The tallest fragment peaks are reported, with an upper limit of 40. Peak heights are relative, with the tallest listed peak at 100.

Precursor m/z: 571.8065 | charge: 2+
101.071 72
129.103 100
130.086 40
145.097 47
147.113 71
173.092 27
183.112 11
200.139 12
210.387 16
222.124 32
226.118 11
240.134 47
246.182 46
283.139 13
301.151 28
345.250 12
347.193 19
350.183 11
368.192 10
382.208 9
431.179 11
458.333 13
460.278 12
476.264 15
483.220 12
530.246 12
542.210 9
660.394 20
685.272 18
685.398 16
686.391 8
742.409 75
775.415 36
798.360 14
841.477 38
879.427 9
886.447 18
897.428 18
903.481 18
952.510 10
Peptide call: (pyro)-QKQDSDLVVK
Chance of being right: 99%
Lower-ranked matches: none
Mods: cyclisation to pyroglutamate on the N-terminus
Chemical formula: C49H83N13O18
Theoretical neutral mass: 1141.5979 Da
Precursor error: +0.5 ppm
Intensity explained: 62%
Bond coverage: 7 of 9
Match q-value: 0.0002
Protein match: Tellurium resistance protein (CD630_16520, Q186K8)
Protein positions: 136-145
Species: Clostridioides difficile
Measured neutral mass: 1141.598 Da
Residues the ladder does not order: Q1-K2, S5-D6
Fragment assignments: {"y1": 147.113, "y2": 246.182, "y3": 345.250, "y4": 458.333, "y6": 660.394, "y7": 775.415, "y8": 903.481, "b2": 240.134, "b3": 368.192, "b4": 483.220, "b6": 685.272, "b7": 798.360, "b8": 897.428, "y1-H2O": 129.103, "y1-NH3": 130.086, "y8-NH3": 886.447, "b2-H2O": 222.124, "b3-H2O": 350.183, "b8-H2O": 879.427, "internal DSDL": 431.179, "Q immonium": 101.071}

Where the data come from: The sample analysed here came from Clostridioides difficile 630. The peptides result from digestion with trypsin. How were the spectra acquired? On Q Exactive HF, using HCD.